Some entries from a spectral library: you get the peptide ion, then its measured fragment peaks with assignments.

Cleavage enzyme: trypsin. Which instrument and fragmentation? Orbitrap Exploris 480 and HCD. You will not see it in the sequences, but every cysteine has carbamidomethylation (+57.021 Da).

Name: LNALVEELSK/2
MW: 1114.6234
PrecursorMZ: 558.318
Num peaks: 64
120.080 72
129.101 77 y1-H2O
130.085 35 y1-NH3
131.117 45
136.075 77
141.102 51
147.112 82 y1
155.118 69
157.133 111 internal AL-CO
158.092 92 internal NA-CO
175.118 46
183.112 271 internal LS-H2O
185.129 83 internal AL
186.086 98 internal NA
199.180 139
200.138 102 a2
201.122 46 internal LS
203.120 133
211.106 245 b2-NH3
215.138 47 internal EL-CO
216.133 39 y2-H2O
227.173 69
228.133 869 b2
234.143 197 y2
243.133 48 internal EL
254.148 178
259.090 43 internal EE
271.174 43 a3
272.162 35
281.160 44 b3-H2O
282.142 88 b3-NH3
284.198 38 internal ALV
299.169 554 b3
327.164 34
347.226 160 y3
358.159 124 internal VEE
361.179 41
367.232 397
372.175 33 internal EEL
384.258 41 a4
395.229 60 b4-NH3
398.237 45 internal NALV
412.257 44 b4
458.259 38 y4-H2O
471.242 62 internal LVEE
474.264 35
476.267 190 y4
484.257 32
532.250 164
541.313 87
542.277 87
587.327 80
605.311 431 y5
700.433 69
704.376 999 y6
760.363 63
802.418 36
817.461 486 y7
885.515 147
888.498 695 y8
889.516 217
890.419 53
1002.537 326 y9
1013.513 39
How sure: very high

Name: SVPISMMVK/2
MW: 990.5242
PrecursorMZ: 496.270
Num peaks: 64
120.080 420
126.053 51
129.101 272 y1-H2O
130.085 104 y1-NH3
136.075 202
144.080 74
147.111 237 y1
157.095 57
157.131 121
159.093 71
159.111 999 a2
171.075 77
173.126 60
175.117 325
183.147 571
185.127 71
187.087 76
187.105 178 b2
211.142 149
215.137 77
217.132 225
221.126 87
233.163 82
240.132 53
244.163 84
245.125 83
246.179 59 y2
288.201 95
296.121 70
298.173 114 internal PIS
321.154 95
350.117 148 internal SMM
387.207 60
401.206 201
401.699 63
403.216 901 y7^2
429.214 91 internal PISM
429.562 77
429.892 65
436.228 112
449.184 62 internal SMMV
456.223 154
478.229 53
479.219 77
488.258 62
489.223 77
508.263 79 y4
535.292 130
551.804 100
560.251 307 internal PISMM
586.797 53
595.292 701 y5
595.807 98
652.325 74
664.333 240
695.363 57
699.381 90
708.370 284 y6
742.328 58
763.399 110
801.399 205
803.403 71
805.423 512 y7
808.397 66
How sure: very high